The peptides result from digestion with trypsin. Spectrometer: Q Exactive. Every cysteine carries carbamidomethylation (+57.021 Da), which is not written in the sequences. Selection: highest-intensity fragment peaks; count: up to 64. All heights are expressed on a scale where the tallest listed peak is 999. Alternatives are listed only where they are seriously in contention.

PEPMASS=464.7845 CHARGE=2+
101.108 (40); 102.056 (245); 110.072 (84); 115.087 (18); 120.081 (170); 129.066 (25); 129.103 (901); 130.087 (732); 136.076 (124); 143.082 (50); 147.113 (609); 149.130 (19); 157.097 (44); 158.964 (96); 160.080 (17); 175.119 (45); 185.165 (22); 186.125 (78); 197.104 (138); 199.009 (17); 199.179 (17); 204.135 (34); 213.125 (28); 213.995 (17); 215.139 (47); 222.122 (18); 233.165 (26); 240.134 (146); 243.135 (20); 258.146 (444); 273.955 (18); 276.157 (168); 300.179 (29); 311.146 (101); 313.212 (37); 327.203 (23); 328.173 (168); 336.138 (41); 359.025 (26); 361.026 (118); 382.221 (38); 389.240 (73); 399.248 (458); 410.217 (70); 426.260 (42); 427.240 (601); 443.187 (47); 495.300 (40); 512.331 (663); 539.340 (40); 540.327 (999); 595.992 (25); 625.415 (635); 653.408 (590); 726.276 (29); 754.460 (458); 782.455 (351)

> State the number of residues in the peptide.
Peptide length = 8 residues.

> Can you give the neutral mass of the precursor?
927.554 Da, from (m/z − 1.00728) × 2.

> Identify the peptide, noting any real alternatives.
GRNVLLEK
Probability correct: 99%

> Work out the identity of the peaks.
147.11 = y1 | 276.16 = y2 | 389.24 = y3 | 328.17 = b3 | 427.24 = b4 | 540.33 = b5 | 653.41 = b6 | 327.20 = b6++ | 782.46 = b7 | 129.10 = y1-H2O | 130.09 = y1-NH3 | 258.15 = y2-H2O | 197.10 = b2-NH3 | 311.15 = b3-NH3 | 410.22 = b4-NH3 | 300.18 = a3 | 399.25 = a4 | 512.33 = a5 | 625.42 = a6 | 754.46 = a7 | 215.14 = int(LE-CO) | 243.14 = int(LE) | 101.11 = K immonium | 102.06 = E immonium

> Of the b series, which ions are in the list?
b3, b4, b5, b6 and b7.